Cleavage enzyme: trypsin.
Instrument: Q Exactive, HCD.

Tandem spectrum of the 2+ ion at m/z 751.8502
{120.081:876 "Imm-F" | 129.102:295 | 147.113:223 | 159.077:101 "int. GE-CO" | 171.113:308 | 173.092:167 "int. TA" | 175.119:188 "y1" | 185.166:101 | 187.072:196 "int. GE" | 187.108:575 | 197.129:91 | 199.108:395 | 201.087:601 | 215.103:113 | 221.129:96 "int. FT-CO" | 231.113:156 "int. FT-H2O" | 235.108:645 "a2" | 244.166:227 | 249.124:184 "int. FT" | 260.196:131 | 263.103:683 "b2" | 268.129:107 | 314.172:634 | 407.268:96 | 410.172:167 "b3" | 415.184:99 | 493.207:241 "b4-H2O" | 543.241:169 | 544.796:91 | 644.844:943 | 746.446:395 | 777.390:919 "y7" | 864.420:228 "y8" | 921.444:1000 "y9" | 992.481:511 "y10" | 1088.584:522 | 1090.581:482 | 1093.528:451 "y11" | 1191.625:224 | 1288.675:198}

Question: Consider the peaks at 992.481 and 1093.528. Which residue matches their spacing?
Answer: Gap of 101.047 observed, consistent with residue mass 101.048 for threonine (T).

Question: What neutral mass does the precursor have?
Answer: The calculation (m/z − 1.00728) × 2 returns 1501.686 Da.

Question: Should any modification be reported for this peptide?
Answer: No, there is none to report.

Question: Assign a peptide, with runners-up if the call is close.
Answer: DFFTAGSPGETAFR
Probability: 99%
Likely co-fragmented peptide: DVPTSEQPELFLK (2+), giving y1 147.113, b2 215.103, y2 260.196, y3 407.268, y6 746.446, y9 1090.581, y10 1191.625, y11 1288.675